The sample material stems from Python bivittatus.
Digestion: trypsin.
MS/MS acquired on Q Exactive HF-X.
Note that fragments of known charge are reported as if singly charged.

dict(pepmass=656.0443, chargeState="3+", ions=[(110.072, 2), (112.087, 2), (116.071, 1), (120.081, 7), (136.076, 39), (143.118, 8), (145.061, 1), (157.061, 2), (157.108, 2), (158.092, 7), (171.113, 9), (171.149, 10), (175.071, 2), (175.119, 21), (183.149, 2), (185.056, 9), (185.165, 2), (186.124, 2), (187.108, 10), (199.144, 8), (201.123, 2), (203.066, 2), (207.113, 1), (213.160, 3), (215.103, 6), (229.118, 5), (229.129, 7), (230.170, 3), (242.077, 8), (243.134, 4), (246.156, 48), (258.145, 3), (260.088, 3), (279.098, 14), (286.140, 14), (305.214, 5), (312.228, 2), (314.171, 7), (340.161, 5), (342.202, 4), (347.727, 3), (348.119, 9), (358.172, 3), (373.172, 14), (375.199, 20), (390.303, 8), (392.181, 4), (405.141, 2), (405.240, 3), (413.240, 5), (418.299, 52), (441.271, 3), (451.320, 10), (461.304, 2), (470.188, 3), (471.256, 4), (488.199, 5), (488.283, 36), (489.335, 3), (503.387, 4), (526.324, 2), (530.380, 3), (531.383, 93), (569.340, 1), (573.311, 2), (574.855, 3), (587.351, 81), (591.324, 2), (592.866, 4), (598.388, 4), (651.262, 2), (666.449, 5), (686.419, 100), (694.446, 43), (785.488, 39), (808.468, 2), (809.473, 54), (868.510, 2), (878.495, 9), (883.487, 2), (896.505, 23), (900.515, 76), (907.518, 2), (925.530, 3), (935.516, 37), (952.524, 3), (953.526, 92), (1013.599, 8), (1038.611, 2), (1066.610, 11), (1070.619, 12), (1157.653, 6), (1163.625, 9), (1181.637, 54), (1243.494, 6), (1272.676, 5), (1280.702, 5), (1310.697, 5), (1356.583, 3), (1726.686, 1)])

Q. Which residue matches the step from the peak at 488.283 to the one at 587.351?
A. The match is valine (V): gap 99.068, residue mass 99.068.

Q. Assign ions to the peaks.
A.
* 112.087 = immonium R-NH3
* 136.076 = immonium Y
* 143.118 = int(GL-CO)
* 145.061 = int(SG)
* 157.108 = y1-H2O
* 158.092 = y1-NH3
* 171.113 = int(GL)
* 171.149 = int(VV-CO)
* 175.071 = int(DS-CO)
* 175.119 = y1
* 185.056 = int(DS-H2O)
* 185.165 = int(VL-CO)
* 187.108 = int(DV-CO)
* 199.144 = int(VV)
* 201.123 = int(LD-CO)
* 203.066 = int(DS)
* 213.160 = int(VL)
* 215.103 = int(DV)
* 229.118 = int(LD)
* 229.129 = y2-NH3
* 242.077 = int(DSG-H2O)
* 243.134 = int(LE)
* 246.156 = y2
* 258.145 = int(SGL)
* 260.088 = int(DSG)
* 279.098 = int(YD)
* 286.140 = int(GLD)
* 305.214 = intact tag
* 312.228 = int(VVL)
* 314.171 = int(DVV)
* 342.202 = int(VLE)
* 358.172 = y3-NH3
* 373.172 = int(DSGL)
* 375.199 = y3
* 390.303 = a1
* 392.181 = int(LYD)
* 413.240 = int(DVVV)
* 418.299 = b1
* 441.271 = int(VVLE)
* 471.256 = y4-NH3
* 488.283 = y4
* 503.387 = a2
* 531.383 = b2
* 569.340 = y5-H2O
* 587.351 = y5
* 666.449 = a3
* 686.419 = y6
* 694.446 = b3
* 785.488 = y7
* 809.473 = b4
* 868.510 = a5
* 878.495 = b5-H2O
* 883.487 = y8-NH3
* 896.505 = b5
* 900.515 = y8
* 925.530 = a6
* 935.516 = b6-H2O
* 953.526 = b6
* 1013.599 = y9
* 1038.611 = a7
* 1066.610 = b7
* 1070.619 = y10
* 1157.653 = y11
* 1163.625 = b8-H2O
* 1181.637 = b8
* 1272.676 = y12
* 1280.702 = b9

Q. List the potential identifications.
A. {"(tmtpro)-LLYDSGLDVVVLEAR": "99%"}

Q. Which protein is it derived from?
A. Amine oxidase [flavin-containing] B (LOC103052842, A0A9F2R2R0), residues 25 to 39.

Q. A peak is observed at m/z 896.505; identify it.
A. mz=896.505; ion=b5; description=the first 5 residues (LLYDS), charge 1+

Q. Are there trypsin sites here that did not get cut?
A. Count: 0.

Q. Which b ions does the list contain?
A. b1, b2, b3, b4, b5, b6, b7, b8 and b9.